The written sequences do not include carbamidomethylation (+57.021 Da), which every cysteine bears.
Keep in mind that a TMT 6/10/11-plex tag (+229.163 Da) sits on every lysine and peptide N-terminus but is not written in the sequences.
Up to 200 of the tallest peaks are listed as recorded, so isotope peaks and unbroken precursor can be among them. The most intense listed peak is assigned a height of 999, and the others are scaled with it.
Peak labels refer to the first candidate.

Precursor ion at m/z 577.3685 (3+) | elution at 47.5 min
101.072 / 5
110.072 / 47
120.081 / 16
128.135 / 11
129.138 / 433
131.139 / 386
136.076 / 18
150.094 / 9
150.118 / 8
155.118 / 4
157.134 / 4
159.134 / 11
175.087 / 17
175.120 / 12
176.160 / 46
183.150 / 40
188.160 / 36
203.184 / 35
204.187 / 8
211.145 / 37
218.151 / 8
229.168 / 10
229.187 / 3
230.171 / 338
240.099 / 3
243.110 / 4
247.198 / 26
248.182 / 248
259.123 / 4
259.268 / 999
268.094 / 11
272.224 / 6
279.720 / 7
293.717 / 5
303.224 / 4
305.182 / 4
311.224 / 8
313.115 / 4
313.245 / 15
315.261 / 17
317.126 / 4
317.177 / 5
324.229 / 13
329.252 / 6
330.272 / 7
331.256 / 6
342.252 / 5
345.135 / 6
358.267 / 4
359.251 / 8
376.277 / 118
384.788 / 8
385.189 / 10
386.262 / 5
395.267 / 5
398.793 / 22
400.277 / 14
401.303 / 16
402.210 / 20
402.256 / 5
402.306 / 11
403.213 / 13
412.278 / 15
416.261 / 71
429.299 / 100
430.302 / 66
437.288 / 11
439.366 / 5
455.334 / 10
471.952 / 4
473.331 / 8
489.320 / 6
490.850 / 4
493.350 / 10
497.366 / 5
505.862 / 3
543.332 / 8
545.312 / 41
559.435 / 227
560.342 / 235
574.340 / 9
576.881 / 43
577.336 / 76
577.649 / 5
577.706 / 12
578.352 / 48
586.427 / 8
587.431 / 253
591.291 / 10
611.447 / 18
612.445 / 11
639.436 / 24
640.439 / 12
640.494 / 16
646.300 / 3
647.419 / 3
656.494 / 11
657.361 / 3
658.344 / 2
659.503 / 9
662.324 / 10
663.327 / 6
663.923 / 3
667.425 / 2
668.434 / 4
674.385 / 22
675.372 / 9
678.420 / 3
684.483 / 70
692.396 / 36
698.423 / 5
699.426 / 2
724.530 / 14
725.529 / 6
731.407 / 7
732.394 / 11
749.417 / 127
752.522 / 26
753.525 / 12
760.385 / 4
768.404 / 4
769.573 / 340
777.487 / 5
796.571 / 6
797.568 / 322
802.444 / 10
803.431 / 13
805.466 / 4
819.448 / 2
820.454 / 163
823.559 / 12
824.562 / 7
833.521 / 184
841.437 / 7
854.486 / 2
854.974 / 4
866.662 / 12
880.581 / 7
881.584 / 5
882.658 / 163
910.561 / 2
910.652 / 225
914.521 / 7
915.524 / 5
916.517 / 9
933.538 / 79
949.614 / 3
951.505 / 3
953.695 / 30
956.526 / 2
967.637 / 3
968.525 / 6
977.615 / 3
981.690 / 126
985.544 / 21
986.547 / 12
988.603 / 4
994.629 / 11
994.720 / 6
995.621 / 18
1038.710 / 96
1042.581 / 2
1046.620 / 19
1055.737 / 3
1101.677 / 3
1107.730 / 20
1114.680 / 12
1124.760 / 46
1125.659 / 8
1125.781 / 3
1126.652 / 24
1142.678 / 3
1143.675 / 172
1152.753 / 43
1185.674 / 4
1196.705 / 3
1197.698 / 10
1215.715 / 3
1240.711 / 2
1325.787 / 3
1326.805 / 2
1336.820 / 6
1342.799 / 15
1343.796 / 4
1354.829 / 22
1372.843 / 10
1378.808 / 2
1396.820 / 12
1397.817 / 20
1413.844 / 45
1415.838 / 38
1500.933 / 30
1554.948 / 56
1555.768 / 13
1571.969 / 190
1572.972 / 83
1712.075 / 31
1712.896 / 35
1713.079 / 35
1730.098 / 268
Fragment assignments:
129.138 reporter
131.139 reporter
769.573 a(3)
230.171 cleaved tag
797.568 b(3)
1730.098 p
587.431 b(1)
560.342 y(2)-H2O
559.435 a(1)
910.652 b(4)
1143.675 y(8)
820.454 y(5)
882.658 a(4)
749.417 y(4)
981.690 b(5)
376.277 y(1)
1038.710 b(6)
933.538 y(6)
684.483 b(2)
1124.760 a(7)
1152.753 b(7)
692.396 y(3)
953.695 a(5)
1126.652 y(8)-NH3
1354.829 b(8)
674.385 y(3)-H2O
1046.620 y(7)
324.229 internal-PII
803.431 y(5)-NH3
656.494 a(2)
732.394 y(4)-NH3
128.135 reporter
916.517 y(6)-NH3
675.372 y(3)-NH3
359.251 y(1)-NH3
731.407 y(4)-H2O
1336.820 b(8)-H2O
395.267 internal-PIIA
358.267 y(1)-H2O
243.110 internal-AGN
Peptide call: KPIIAGNW(ox)K
Assignment confidence: strong
Not ruled out: none close
Error: -1.3 ppm
Intensity explained: 55%
Bonds covered: 8 of 8
Protein match: Triosephosphate isomerase (tpiA, P27876)
Protein positions: 3-11
Organism: Bacillus subtilis
Order taken from the database: none

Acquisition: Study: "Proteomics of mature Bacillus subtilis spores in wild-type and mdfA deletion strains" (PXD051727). organism=Bacillus subtilis PY79. Sample details: strain: PY79; material: mature spores; extract: high pH reversed-phase peptide fraction; fraction: 8. The protease used was trypsin. Instrument = Orbitrap Fusion.